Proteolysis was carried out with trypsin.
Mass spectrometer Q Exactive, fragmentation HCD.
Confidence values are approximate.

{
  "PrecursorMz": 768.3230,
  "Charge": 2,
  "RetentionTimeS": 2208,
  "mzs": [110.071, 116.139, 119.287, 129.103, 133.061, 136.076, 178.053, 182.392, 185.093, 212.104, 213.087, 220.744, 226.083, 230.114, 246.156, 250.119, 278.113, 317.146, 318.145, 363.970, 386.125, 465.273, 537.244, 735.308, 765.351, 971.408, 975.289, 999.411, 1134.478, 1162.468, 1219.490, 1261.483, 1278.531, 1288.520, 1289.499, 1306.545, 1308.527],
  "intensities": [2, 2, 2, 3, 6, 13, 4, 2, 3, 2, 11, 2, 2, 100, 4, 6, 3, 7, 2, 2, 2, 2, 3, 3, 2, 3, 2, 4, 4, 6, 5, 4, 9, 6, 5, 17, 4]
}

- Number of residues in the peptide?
  It contains 13 residues.

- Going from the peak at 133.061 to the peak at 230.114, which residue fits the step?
  The residue mass of proline (P) is 97.053, which matches the gap of 97.053.

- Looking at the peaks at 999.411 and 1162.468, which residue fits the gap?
  The difference is 163.057, which corresponds to tyrosine (Y), residue mass 163.063.

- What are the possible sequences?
  NYGERDTYYGSPN 99%

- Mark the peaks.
  230.114 -> y2; 1306.545 -> b11; 136.076 -> Imm-Y; 213.087 -> y2-NH3; 1278.531 -> a11; 317.146 -> y3; 250.119 -> a2; 133.061 -> y1; 1288.520 -> b11-H2O; 1162.468 -> b9; 1289.499 -> b11-NH3; 1219.490 -> b10; 999.411 -> b8; 1134.478 -> a9; 735.308 -> b6; 278.113 -> b2; 185.093 -> internal SP; 212.104 -> y2-H2O

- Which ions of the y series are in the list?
  y1, y2 and y3.

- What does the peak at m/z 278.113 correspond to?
  The peak at m/z 278.113 is b2: the first 2 residues (NY), charge 1+.

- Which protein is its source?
  BAT2 N-terminal domain-containing protein (AXG93_4291s1000, A0A176VQG3), residues 1030 to 1042 (shared; other genes: 1).